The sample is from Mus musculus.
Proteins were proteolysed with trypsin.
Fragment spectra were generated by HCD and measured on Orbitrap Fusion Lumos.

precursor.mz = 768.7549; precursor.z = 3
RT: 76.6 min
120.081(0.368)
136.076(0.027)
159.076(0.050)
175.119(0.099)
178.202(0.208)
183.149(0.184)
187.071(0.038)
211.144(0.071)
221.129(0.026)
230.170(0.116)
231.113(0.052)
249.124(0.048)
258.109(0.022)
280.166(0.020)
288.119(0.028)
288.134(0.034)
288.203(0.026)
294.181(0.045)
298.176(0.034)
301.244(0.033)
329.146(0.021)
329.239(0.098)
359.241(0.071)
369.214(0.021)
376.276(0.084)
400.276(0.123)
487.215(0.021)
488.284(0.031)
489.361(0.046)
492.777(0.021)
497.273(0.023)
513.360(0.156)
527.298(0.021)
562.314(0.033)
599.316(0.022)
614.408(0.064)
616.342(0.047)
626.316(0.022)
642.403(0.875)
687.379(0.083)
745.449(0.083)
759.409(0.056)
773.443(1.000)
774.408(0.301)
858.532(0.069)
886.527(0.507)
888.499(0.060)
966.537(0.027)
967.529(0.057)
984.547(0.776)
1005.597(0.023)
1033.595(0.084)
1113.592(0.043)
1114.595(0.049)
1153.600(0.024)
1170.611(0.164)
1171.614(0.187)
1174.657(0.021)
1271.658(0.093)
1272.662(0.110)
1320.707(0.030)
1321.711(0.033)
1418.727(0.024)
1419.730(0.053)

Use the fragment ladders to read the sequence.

Precursor neutral mass is 2303.243 Da (m/z 768.7549, charge state 3+).

y series | from C-terminus | start H2O + H+ (19.018):
y1 175.119: +156.101 = R
y2 288.203: +113.084 = L/I
y3 359.241: +71.038 = A
y4 488.284: +129.043 = E
y5 616.342: +128.058 = Q
y6 687.379: +71.037 = A
y7 774.408: +87.029 = S
y9 984.547: +210.139 = tentatively L/I + P, order unknown
y10 1113.592: +129.045 = E
y11 1170.611: +57.019 = G
y12 1271.658: +101.047 = T
y13 1418.727: +147.069 = F
Remaining mass between the last y ion and MH+: 885.52 = a stretch that the mass alone does not identify

b-ion series, N-terminus onward, starting at 1.007 (a proton):
b1 329.239: +328.232 = V with the terminal +229.16
b2 400.276: +71.037 = A
b3 513.360: +113.084 = L/I
b4 642.403: +129.043 = E
b5 773.443: +131.040 = M
b6 886.527: +113.084 = L/I
b7 1033.595: +147.068 = F
b? 1320.707: +287.112 = tentatively T + W, order unknown

Putting the steps together: [TMT6plex]-VALEMLFTGE[210.139]SAQEALR. This is not a full sequence. Leu and Ile weigh the same, so both are written L.

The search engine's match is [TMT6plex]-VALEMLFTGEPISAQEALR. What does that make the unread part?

210.139: PI, 210.137 by calculation
The peptide's calculated mass is 2303.240 Da.

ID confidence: 0.99
Explained peaks:
120.081 imm. F
159.076 internal TG
175.119 y1
183.149 internal PI-CO
187.071 internal GE
211.144 internal PI
221.129 internal FT-CO
230.170 intact tag
231.113 internal FT-H2O
249.124 internal FT
258.109 internal QE
280.166 internal PIS-H2O
288.119 internal TGE
288.203 y2
298.176 internal PIS
301.244 a1
329.146 internal AQE
329.239 b1
359.241 y3
369.214 internal PISA
400.276 b2
488.284 y4
492.777 y9 2+
497.273 internal PISAQ
513.360 b3
599.316 y5-NH3
614.408 a4
616.342 y5
626.316 internal PISAQE
642.403 b4
687.379 y6
745.449 a5
773.443 b5
774.408 y7
858.532 a6
886.527 b6
966.537 y9-H2O
967.529 y9-NH3
984.547 y9
1005.597 a7
1033.595 b7
1113.592 y10
1114.595 y10 isotope
1170.611 y11
1171.614 y11 isotope
1271.658 y12
1272.662 y12 isotope
1320.707 b10
1321.711 b10 isotope
1418.727 y13